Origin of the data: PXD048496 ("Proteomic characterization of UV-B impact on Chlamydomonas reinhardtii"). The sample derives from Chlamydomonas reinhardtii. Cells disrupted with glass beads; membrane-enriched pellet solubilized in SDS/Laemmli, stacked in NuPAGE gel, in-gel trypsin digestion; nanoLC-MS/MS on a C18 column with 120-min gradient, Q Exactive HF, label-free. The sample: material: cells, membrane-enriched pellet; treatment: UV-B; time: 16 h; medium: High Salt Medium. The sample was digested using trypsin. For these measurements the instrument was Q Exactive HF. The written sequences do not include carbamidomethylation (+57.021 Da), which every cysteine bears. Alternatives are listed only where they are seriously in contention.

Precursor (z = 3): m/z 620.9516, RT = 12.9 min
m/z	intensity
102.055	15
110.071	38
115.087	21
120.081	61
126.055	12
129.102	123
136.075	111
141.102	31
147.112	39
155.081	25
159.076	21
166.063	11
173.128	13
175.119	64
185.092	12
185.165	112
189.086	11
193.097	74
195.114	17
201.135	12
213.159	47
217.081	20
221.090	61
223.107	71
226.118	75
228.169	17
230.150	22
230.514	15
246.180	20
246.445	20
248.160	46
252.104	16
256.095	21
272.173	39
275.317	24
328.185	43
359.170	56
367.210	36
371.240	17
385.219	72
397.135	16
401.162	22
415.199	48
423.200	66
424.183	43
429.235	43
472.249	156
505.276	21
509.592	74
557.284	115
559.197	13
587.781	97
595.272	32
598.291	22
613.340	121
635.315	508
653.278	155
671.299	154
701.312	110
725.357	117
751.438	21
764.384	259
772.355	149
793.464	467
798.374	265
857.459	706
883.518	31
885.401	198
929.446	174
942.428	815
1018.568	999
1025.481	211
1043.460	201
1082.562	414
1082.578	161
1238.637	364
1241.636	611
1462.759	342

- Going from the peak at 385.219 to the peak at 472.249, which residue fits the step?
  The spacing of 87.030 matches serine (S), whose residue mass is 87.032.

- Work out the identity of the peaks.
  y8 (942.428) | y5 (635.315) | y6 (798.374) | y9-H2O (1025.481) | y9 (1043.460) | y7 (885.401) | y4 (472.249) | b6-H2O (653.278) | b6 (671.299) | y1-H2O (129.102) | Y immonium (136.075) | y12^2 (701.312) | y3 (385.219) | F immonium (120.081) | internal PNF (359.170) | y2 (248.160) | y1 (147.112) | H immonium (110.071) | y3-H2O (367.210) | y2-H2O (230.150) | b2 (217.081) | a1 (102.055) | a2 (189.086)

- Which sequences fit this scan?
  ESDKPNFTGSYYSHTK (0.99)

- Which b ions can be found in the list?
  b2 and b6.

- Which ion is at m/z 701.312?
  m/z 701.312 is due to y12^2, that is, the last 12 residues (PNFTGSYYSHTK), charge 2+.

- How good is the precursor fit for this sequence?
  Calculated m/z 620.9515 implies an error of +0.2 ppm.

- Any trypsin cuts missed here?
  No site was missed.